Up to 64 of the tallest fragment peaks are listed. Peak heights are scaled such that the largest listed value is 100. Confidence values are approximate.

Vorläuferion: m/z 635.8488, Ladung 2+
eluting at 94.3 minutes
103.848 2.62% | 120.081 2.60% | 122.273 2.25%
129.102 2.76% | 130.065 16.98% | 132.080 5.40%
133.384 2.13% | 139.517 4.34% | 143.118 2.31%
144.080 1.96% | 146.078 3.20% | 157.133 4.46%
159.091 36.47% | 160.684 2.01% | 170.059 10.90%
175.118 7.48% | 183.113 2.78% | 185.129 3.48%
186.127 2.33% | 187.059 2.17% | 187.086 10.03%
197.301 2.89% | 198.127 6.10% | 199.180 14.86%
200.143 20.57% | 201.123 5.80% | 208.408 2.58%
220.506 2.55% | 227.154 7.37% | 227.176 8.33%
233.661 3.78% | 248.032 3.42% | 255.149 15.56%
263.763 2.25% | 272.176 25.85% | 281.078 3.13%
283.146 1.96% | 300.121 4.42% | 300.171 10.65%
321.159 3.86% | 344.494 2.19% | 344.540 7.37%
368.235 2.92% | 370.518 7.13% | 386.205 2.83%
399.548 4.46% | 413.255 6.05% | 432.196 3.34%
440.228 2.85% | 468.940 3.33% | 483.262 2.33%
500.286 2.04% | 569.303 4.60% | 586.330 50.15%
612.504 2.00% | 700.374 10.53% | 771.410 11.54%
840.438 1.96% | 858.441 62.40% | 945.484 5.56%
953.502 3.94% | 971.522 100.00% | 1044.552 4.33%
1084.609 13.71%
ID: WLLSANPSINR
Estimated confidence: confident
PTMs: none | Monoisotopic mass: 1269.6830 Da | Precursor mass error: +0.1 ppm | Share of listed intensity explained: 64% | Bond coverage: 7 of 10 | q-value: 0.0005 | Measured neutral mass: 1269.683 Da | Termini: one end was not made by the enzyme | Order not fixed by the main ion series: P7-N10
Ions assigned:
103.848 2.62% unknown | 120.081 2.60% unknown | 122.273 2.25% unknown
129.102 2.76% unknown | 130.065 16.98% unknown | 132.080 5.40% unknown
133.384 2.13% unknown | 139.517 4.34% unknown | 143.118 2.31% unknown
144.080 1.96% unknown | 146.078 3.20% unknown | 157.133 4.46% unknown
159.091 36.47% imm W | 160.684 2.01% unknown | 170.059 10.90% unknown
175.118 7.48% y1 | 183.113 2.78% internal LS-H2O | 185.129 3.48% unknown
186.127 2.33% unknown | 187.059 2.17% unknown | 187.086 10.03% unknown
197.301 2.89% unknown | 198.127 6.10% unknown | 199.180 14.86% internal LL-CO
200.143 20.57% unknown | 201.123 5.80% internal LS | 208.408 2.58% unknown
220.506 2.55% unknown | 227.154 7.37% unknown | 227.176 8.33% internal LL
233.661 3.78% unknown | 248.032 3.42% unknown | 255.149 15.56% unknown
263.763 2.25% unknown | 272.176 25.85% a2 | 281.078 3.13% unknown
283.146 1.96% unknown | 300.121 4.42% unknown | 300.171 10.65% b2
321.159 3.86% unknown | 344.494 2.19% unknown | 344.540 7.37% unknown
368.235 2.92% unknown | 370.518 7.13% unknown | 386.205 2.83% y7++
399.548 4.46% unknown | 413.255 6.05% b3 | 432.196 3.34% unknown
440.228 2.85% unknown | 468.940 3.33% unknown | 483.262 2.33% unknown
500.286 2.04% b4 | 569.303 4.60% y5-NH3 | 586.330 50.15% y5
612.504 2.00% unknown | 700.374 10.53% y6 | 771.410 11.54% y7
840.438 1.96% y8-H2O | 858.441 62.40% y8 | 945.484 5.56% unknown
953.502 3.94% unknown | 971.522 100.00% y9 | 1044.552 4.33% unknown
1084.609 13.71% y10

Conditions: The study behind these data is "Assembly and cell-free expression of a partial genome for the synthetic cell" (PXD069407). Sample conditions: material: cell-free expression reaction (PURE system); time: 16 h at 37 °C; extract: tryptic digest. Protease used: trypsin. Spectra from Q Exactive.